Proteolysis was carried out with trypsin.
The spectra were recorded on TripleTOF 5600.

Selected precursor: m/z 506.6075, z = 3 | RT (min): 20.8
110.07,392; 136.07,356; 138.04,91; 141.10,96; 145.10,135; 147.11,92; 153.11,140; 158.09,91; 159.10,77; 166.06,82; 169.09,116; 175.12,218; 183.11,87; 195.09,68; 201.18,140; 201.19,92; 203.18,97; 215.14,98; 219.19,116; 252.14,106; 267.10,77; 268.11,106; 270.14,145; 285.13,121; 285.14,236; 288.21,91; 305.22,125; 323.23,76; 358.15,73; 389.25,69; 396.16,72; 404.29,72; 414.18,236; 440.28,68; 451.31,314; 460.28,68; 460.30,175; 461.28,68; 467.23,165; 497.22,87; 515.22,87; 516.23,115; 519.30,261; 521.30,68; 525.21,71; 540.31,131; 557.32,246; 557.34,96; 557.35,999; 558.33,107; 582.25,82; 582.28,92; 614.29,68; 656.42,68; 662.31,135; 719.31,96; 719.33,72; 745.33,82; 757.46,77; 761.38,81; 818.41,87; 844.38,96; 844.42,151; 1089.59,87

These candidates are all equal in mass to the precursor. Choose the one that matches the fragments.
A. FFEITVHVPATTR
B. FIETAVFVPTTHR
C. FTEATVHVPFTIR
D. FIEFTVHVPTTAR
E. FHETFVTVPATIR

E - FHETFVTVPATIR. How many b and y ions does each candidate match? 1 for A, 1 for B, 2 for C, 1 for D and 10 for E.

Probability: 0.99
Peaks accounted for:
y1 175.12
y3 389.25
y4 460.30
y5 557.34
y6 656.42
y7 757.46
b2 285.14
b3 414.18
b4 515.22
b6 761.38
y1-NH3 158.09
y5-NH3 540.31
b3-H2O 396.16
b4-H2O 497.22
internal PAT-H2O 252.14
internal PAT 270.14
H immonium 110.07